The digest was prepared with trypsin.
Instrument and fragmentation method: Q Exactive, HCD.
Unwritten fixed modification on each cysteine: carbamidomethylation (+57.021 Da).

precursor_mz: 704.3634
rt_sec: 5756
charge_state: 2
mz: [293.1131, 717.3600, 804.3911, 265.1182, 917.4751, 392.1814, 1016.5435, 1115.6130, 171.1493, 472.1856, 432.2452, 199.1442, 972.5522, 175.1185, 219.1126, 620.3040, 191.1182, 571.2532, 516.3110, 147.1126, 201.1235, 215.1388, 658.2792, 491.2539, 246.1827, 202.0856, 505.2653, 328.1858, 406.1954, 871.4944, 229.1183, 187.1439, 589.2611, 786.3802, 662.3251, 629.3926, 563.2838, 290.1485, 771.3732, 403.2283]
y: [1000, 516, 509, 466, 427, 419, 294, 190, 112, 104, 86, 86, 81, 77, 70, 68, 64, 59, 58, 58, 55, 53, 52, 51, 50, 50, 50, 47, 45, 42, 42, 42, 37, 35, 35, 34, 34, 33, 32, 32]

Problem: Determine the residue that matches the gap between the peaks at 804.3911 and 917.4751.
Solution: Spacing 113.0840 -> leucine or isoleucine (L/I), residue mass 113.0841.

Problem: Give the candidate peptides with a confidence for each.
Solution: YEVVLSPGMGEVK - 0.99

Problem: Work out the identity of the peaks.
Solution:
ion	m/z
y1	147.1126
y2	246.1827
y4	432.2452
y5	563.2838
y6	620.3040
y7	717.3600
y8	804.3911
y9	917.4751
y10	1016.5435
y11	1115.6130
b2	293.1131
b3	392.1814
b4	491.2539
y8-H2O	786.3802
a2	265.1182
VV-CO internal	171.1493
VV internal	199.1442
LS internal	201.1235
EV internal	229.1183
EVV internal	328.1858
PGMGE internal	472.1856
PGMGEV internal	571.2532
Probable second peptide in the scan: AFAM[Oxidation]TNQILVER (2+), giving y1 175.1185, b2 219.1126, b3 290.1485, y3 403.2283, y4 516.3110, y7 871.4944, y8 972.5522